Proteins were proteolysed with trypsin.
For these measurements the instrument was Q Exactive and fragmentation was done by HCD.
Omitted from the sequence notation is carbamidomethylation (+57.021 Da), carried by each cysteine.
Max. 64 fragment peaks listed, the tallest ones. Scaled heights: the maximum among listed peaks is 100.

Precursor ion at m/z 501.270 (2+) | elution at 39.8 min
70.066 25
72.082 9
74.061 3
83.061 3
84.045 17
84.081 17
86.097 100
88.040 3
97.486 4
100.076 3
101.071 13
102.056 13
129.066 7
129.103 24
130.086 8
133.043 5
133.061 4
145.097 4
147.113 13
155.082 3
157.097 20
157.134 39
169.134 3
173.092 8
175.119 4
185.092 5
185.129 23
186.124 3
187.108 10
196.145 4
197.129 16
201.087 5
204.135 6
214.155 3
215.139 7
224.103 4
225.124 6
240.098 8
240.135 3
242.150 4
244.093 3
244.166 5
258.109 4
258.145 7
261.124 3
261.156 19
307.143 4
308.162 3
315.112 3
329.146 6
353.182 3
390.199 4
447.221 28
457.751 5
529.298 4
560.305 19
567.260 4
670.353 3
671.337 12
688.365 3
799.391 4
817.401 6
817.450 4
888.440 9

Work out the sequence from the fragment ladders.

The precursor, m/z 501.270 with charge state 2+, has neutral mass 1000.525 Da.

Series: y; read from: C-terminus; start: water plus a proton (19.018):
y1 147.113: +128.095 = K
y2 204.135: +57.022 = G
y3 261.156: +57.021 = G
y4 390.199: +129.043 = E
y5 447.221: +57.022 = G
y6 560.305: +113.084 = L/I
y7 688.365: +128.060 = Q
y8 817.401: +129.036 = E
y9 888.440: +71.039 = A
From the last y ion to the whole peptide (MH+): 113.09 = L/I

The matched peptide is LAEQLGEGGK, calculated mass 1000.519 Da. The mass differences alone cannot distinguish L from I.

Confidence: 0.99
Ion assignments:
mz,ion
86.10,immonium L/I
157.13,a_2
447.22,y_5
129.10,y_1-H2O
185.13,b_2
560.31,y_6
261.16,y_3
84.08,immonium K-NH3
84.05,immonium E-H2O
102.06,immonium E
147.11,y_1
101.07,immonium Q
671.34,y_7-NH3
187.11,y_2-NH3
888.44,y_9
130.09,y_1-NH3
240.10,internal EQ-H2O
173.09,internal AE-CO
204.14,y_2
329.15,internal AEQ
817.40,y_8
201.09,internal AE
390.20,y_4
799.39,y_8-H2O
242.15,internal QL
258.11,internal EQ
244.09,internal GEG
688.37,y_7
214.16,internal QL-CO
186.12,y_2-H2O
670.35,y_7-H2O